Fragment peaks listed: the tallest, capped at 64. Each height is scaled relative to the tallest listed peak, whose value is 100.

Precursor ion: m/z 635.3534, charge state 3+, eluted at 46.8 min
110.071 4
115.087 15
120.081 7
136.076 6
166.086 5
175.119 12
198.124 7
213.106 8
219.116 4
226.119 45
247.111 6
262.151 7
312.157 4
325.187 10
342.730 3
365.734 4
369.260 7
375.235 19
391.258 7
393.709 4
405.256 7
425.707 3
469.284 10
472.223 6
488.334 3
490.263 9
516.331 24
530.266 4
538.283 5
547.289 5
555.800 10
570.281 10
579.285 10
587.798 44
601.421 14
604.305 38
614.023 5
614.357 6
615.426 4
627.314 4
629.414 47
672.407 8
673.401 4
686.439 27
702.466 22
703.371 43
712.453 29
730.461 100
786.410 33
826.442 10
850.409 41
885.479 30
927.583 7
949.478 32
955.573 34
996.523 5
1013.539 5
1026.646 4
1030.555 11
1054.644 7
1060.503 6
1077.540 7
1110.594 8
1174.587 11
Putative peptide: RVLFLTPQVM(ox)VNDLSR (prob. 0.99)
PTMs: oxidation on M10
Elemental formula: C84H142N24O24S
Theoretical neutral mass: 1903.0350 Da
Matched intensity: 85%
Bond coverage: 13 of 15
Protein match: Fanconi anemia group M protein (FANCM, Q8IYD8)
Residues whose order the peaks leave open: R1-L3
Ion assignments: 175.119 -> y1 +R, 262.151 -> y2 +S, 375.235 -> y3 +L, 490.263 -> y4 +D, 604.305 -> y5 +N, 703.371 -> y6 +V, 850.409 -> y7 +M(ox), 425.707 -> y7 2+, 949.478 -> y8 +V, 1077.540 -> y9 +Q, 1174.587 -> y10 +P, 587.798 -> y10 2+, 369.260 -> b3 +RVL, 516.331 -> b4 +F, 629.414 -> b5 +L, 730.461 -> b6 +T, 365.734 -> b6 2+, 955.573 -> b8 +PQ, 1054.644 -> b9 +V, 786.410 -> y7-CH4SO, 393.709 -> y7-CH4SO 2+, 885.479 -> y8-CH4SO, 1013.539 -> y9-CH4SO, 1060.503 -> y9-NH3, 530.266 -> y9-H2O 2+, 1110.594 -> y10-CH4SO, 555.800 -> y10-CH4SO 2+, 579.285 -> y10-NH3 2+, 712.453 -> b6-H2O, 405.256 -> b7-H2O 2+, 469.284 -> b8-H2O 2+, 488.334 -> a4, 601.421 -> a5, 702.466 -> a6, 927.583 -> a8, 1026.646 -> a9, 614.023 -> precursor-CH4SO 3+, 198.124 -> int. PQ-CO, 219.116 -> int. VM(ox)-CO, 226.119 -> int. PQ, 247.111 -> int. VM(ox), 325.187 -> int. PQV, 472.223 -> int. PQVM(ox), 120.081 -> imm(F), 614.357 -> precursor-CH4SO 3+ M+1

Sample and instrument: Material from Homo sapiens was analysed. The proteins underwent trypsin digestion. MS2 fragmentation method: HCD.